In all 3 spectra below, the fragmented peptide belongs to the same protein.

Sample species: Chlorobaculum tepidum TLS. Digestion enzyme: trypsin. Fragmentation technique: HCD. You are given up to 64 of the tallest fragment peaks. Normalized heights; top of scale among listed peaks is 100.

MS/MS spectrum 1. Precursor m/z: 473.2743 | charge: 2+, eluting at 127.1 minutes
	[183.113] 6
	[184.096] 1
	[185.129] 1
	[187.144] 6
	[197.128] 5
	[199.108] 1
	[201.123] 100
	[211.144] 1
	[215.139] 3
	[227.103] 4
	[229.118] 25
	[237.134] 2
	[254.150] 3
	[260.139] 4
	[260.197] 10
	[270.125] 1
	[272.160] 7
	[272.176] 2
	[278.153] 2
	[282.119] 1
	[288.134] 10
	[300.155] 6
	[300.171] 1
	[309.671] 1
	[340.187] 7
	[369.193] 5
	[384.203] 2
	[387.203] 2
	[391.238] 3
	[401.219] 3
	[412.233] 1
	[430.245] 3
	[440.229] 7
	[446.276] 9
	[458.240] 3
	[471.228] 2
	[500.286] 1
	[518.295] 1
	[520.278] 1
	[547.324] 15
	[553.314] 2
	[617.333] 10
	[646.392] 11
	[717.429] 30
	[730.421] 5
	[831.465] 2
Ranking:
1. DLAVTWLK (prob. 99%)
Peaks accounted for: 185.129 is int LA, 201.123 is a2, 229.118 is b2, 260.139 is int TW-CO, 260.197 is y2, 270.125 is int TW-H2O, 272.160 is a3, 272.176 is int WL-CO, 288.134 is int TW, 300.155 is b3, 300.171 is int WL, 369.193 is int VTW-H2O, 387.203 is int VTW, 401.219 is int TWL, 446.276 is y3, 458.240 is int AVTW, 500.286 is int VTWL, 547.324 is y4, 646.392 is y5, 717.429 is y6

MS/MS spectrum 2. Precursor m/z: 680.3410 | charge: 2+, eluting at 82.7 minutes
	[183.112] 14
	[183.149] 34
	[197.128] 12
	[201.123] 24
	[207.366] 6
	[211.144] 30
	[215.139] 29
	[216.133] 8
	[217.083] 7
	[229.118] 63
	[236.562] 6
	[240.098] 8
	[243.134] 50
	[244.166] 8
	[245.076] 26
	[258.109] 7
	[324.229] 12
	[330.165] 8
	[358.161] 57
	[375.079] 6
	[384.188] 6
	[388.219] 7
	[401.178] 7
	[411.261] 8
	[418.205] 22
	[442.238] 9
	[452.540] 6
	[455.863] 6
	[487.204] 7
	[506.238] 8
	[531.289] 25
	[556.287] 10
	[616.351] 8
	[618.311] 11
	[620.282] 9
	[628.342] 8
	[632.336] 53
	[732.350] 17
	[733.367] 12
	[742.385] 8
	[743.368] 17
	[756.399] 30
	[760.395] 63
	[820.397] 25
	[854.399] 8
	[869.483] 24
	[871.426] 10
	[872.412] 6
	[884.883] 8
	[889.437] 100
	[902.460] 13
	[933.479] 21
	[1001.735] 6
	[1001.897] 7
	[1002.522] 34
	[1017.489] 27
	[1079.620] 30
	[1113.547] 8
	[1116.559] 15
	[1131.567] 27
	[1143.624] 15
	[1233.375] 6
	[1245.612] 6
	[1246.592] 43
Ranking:
1. IDELEQTINER (prob. 99%)
Peaks accounted for: 197.128 is int TI-H2O, 201.123 is a2, 215.139 is int TI, 217.083 is int DE-CO, 229.118 is b2, 240.098 is int EQ-H2O, 243.134 is int EL, 245.076 is int DE, 258.109 is int EQ, 330.165 is a3, 358.161 is b3, 401.178 is y3-NH3, 418.205 is y3, 487.204 is int DELE, 531.289 is y4, 632.336 is y5, 742.385 is y6-H2O, 743.368 is y6-NH3, 760.395 is y6, 871.426 is y7-H2O, 872.412 is y7-NH3, 889.437 is y7, 1002.522 is y8, 1113.547 is y9-H2O, 1131.567 is y9, 1246.592 is y10

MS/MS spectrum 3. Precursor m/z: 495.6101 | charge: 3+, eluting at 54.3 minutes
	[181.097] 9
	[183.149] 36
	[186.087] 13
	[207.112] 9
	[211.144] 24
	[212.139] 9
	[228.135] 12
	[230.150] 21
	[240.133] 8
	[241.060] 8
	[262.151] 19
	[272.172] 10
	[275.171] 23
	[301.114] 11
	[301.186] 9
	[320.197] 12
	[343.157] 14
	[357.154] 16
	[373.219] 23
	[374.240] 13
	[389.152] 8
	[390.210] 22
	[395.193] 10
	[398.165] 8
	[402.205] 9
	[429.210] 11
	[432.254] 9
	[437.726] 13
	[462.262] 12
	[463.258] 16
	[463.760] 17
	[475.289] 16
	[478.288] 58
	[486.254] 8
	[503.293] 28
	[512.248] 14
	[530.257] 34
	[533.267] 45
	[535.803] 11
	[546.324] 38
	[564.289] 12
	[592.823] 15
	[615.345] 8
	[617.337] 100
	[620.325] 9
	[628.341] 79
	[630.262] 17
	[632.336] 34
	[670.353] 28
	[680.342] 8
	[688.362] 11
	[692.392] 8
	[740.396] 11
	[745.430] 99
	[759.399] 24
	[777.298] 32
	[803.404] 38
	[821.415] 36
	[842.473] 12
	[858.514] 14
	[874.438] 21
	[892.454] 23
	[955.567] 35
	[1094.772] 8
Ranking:
1. TKANDPIKNIQSR (prob. 99%)
Peaks accounted for: 183.149 is int PI-CO, 186.087 is int AN, 211.144 is int PI, 212.139 is b2-H2O, 228.135 is int NI, 230.150 is b2, 262.151 is y2, 301.114 is int AND, 301.186 is b3, 373.219 is y6(2+), 390.210 is y3, 398.165 is int ANDP, 429.210 is int KAND, 478.288 is y8(2+), 503.293 is y4, 512.248 is b5-H2O, 530.257 is b5, 535.803 is y9(2+), 592.823 is y10(2+), 617.337 is y5, 628.341 is y11(2+), 692.392 is y12(2+), 740.396 is b7, 745.430 is y6, 858.514 is y7, 955.567 is y8

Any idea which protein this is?
DUF3618 domain-containing protein (CT1769, Q8KBL7).

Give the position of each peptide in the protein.
TKANDPIKNIQSR (2-14), IDELEQTINER (15-25), DLAVTWLK (124-131).

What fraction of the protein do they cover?
Covered: 32 of 139 residues = 23%.